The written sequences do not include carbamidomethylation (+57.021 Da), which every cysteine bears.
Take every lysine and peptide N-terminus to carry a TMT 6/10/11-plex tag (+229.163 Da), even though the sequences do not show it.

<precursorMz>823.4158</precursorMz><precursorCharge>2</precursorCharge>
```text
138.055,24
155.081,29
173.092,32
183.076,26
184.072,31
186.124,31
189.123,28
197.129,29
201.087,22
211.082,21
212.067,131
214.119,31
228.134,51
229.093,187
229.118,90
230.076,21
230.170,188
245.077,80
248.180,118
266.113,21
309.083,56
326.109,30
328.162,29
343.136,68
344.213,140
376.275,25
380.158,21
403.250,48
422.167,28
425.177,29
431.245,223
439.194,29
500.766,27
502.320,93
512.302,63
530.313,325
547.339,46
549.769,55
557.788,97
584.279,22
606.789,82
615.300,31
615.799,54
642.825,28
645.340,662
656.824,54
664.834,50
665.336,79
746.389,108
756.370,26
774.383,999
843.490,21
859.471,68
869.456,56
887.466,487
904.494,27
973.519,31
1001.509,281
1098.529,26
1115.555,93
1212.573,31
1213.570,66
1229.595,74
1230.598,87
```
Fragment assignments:
- int EA-CO, 173.092
- int EA-H2O, 183.076
- int NV-CO, 186.124
- y2, 189.123
- int EA, 201.087
- int NV, 214.119
- int LN, 228.134
- int NN, 229.093
- int VE, 229.118
- whole tag, 230.170
- int DE, 245.077
- int NNV, 328.162
- int NNN, 343.136
- b1, 344.213
- a2, 403.250
- b2, 431.245
- a3, 502.320
- b3-H2O, 512.302
- b3, 530.313
- b4, 645.340
- a5, 746.389
- b5-H2O, 756.370
- b5, 774.383
- a6, 859.471
- b6-H2O, 869.456
- b6, 887.466
- a7, 973.519
- b7, 1001.509
- b8-NH3, 1098.529
- b8, 1115.555
- b9-NH3, 1212.573
- b9, 1229.595
- b9 M+1, 1230.598
Match: NSVDELNNNVEAV
Conf.: 0.99
Elemental formula: C65[13C]4H113N18[15N]O27; Precursor error: +0.8 ppm; Explained intensity: 78%; Bond coverage: 10 of 12; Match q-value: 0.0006; Protein match: Fibrinogen beta chain (FGB, P02675); Observed mass: 1644.817 Da; Residues the ladder does not order: V10-E11, A12-V13

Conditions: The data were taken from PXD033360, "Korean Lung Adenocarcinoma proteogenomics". Organism(s): Homo sapiens. The sample: material: lung tissue; clinical group: never-smoker lung adenocarcinoma without EGFR or ALK alteration; extract: tryptic peptides, high-pH reversed-phase fraction, global proteome; fraction: 2. Proteins were subjected to digestion with trypsin. Tandem mass spectra were obtained on Q Exactive by means of HCD fragmentation.